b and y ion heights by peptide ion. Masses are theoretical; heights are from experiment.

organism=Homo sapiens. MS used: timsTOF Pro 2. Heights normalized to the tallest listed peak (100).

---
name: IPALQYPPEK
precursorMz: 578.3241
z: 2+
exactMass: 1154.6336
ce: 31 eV
mz: [276.155,282.181,373.208,395.265,470.261,523.324,633.324,686.387,761.383,874.467,945.504,1009.535,1042.557]
height: [16,46,35,26,100,42,33,17,26,24,36,32,46]
ion: ["y2","b3","y3","b4","y4","b5","y5","b6","y6","y7","y8","b9","y9"]

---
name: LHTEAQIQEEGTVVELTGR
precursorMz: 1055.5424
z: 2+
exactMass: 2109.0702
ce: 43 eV
mz: [232.140,251.150,333.188,446.272,481.241,552.278,575.315,674.383,680.336,793.420,874.499,921.479,931.521,1050.521,1060.563,1179.564,1189.606,1317.664,1430.749,1535.770,1558.807]
height: [57,85,68,47,70,67,55,67,100,26,11,48,45,28,35,50,75,48,13,36,27]
ion: ["y2","b2","y3","y4","b4","b5","y5","y6","b6","b7","y8","b8","y9","b9","y10","b10","y11","y12","y13","b14","y14"]

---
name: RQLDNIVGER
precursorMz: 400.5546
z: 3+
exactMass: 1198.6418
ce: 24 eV
mz: [285.167,361.183,398.251,460.251,513.272,513.278,573.336,627.321,740.405,802.405]
height: [42,24,55,100,39,63,25,57,23,15]
ion: ["b2","y3","b3","y4","b9^2+","b4","y5","b5","b6","y7"]

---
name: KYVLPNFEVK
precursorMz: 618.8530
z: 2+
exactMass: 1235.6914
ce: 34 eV
mz: [246.181,292.166,375.224,391.234,504.318,522.292,601.371,636.335,715.414,733.388,846.472,862.482,945.540,991.525,1090.593,1108.604]
height: [14,14,23,32,17,22,8,6,39,100,27,17,21,14,15,9]
ion: ["y2","b2","y3","b3","b4","y4","b5","y5","b6","y6","y7","b7","y8","b8","b9","y9"]

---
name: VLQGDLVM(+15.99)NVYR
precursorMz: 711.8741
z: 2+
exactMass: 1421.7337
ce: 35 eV
mz: [338.182,513.267,551.294,626.351,698.329,725.419,797.397,910.482,1025.508,1082.530,1210.589]
height: [65,65,43,42,100,11,51,71,30,58,43]
ion: ["y2","b5","y4","b6","y5","b7","y6","y7","y8","y9","y10"]

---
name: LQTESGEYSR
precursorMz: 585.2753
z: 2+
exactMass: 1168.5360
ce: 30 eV
mz: [242.150,262.151,343.198,425.214,472.240,554.257,559.272,611.278,616.294,698.310,827.353,928.401,995.432,1056.459]
height: [6,4,15,9,2,7,12,25,2,33,26,100,1,4]
ion: ["b2","y2","b3","y3","b4","y4","b5","y5","b6","y6","y7","y8","b9","y9"]

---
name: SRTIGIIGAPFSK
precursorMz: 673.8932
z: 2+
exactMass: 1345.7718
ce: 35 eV
mz: [345.188,381.213,458.272,478.266,549.303,606.325,628.378,719.409,741.462,798.483,869.520,889.514,1103.646,1113.641,1200.674]
height: [55,53,30,95,34,100,41,51,78,44,70,33,30,39,8]
ion: ["b3","y3","b4","y4","y5","y6","b6","y7","b7","b8","b9","y9","y11","b11","b12"]

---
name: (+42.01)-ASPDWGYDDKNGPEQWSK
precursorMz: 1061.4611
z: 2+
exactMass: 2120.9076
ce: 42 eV
mz: [548.283,656.267,819.331,831.400,934.358,945.442,1073.537,1188.564,1303.591]
height: [86,100,85,68,60,40,43,57,17]
ion: ["y4","b6","b7","y7","b8","y8","y9","y10","y11"]

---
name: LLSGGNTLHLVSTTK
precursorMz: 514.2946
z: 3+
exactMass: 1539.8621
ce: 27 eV
mz: [248.160,349.208,393.229,436.240,535.309,557.317,585.828,614.338,648.393,657.854,714.396,785.452,893.484,898.536,999.583,1170.648]
height: [8,14,21,25,7,16,14,45,20,100,19,26,15,39,7,7]
ion: ["y2","y3","y7^2+","y4","y5","y10^2+","y11^2+","y12^2+","y6","y13^2+","y14^2+","y7","b9","y8","y9","y11"]

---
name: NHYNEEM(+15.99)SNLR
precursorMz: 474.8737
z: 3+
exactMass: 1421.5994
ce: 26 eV
mz: [252.109,288.203,329.633,394.154,402.246,415.172,489.278,529.215,636.313,658.258,765.356,787.301,894.399,934.336]
height: [31,57,35,41,33,35,100,91,55,66,11,31,9,23]
ion: ["b2","y2","b5^2+","b6^2+","y3","b3","y4","b4","y5","b5","y6","b6","y7","b7"]

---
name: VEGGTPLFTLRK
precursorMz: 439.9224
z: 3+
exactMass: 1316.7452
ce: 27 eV
mz: [229.118,286.140,303.214,343.161,389.253,416.298,437.779,444.209,517.346,541.262,545.324,609.846,664.414,777.498,874.551,975.599,1032.620,1089.641]
height: [20,12,15,11,14,20,37,21,34,16,13,5,100,28,53,17,15,10]
ion: ["b2","b3","y2","b4","y6^2+","y3","y7^2+","b5","y4","b6","y10^2+","y11^2+","y5","y6","y7","y8","y9","y10"]

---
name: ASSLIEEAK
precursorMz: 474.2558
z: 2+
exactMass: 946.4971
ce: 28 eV
mz: [347.193,359.193,476.235,589.319,702.403,789.435,876.467]
height: [59,43,94,97,100,46,27]
ion: ["y3","b4","y4","y5","y6","y7","y8"]

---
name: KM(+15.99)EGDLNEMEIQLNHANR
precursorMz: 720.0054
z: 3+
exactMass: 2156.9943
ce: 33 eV
mz: [289.118,360.199,362.696,402.681,405.180,426.725,483.267,497.258,547.789,577.229,597.244,611.301,613.309,653.786,677.830,690.313,717.816,724.385,734.852,791.394,804.356,852.443,877.418,933.398,941.939,965.528,992.449,1015.457,1064.439,1094.570,1193.481,1225.611,1306.565,1354.653]
height: [27,66,79,32,28,40,45,30,45,48,61,68,36,28,28,27,38,34,24,25,30,59,38,47,100,28,28,31,34,32,26,24,12,5]
ion: ["b5^2+","y3","y6^2+","b7^2+","b3","y7^2+","y8^2+","y4","y9^2+","b5","b10^2+","y5","y10^2+","b11^2+","y11^2+","b6","b12^2+","y6","y12^2+","y13^2+","b7","y7","y15^2+","b8","y16^2+","y8","b17^2+","y17^2+","b9","y9","b10","y10","b11","y11"]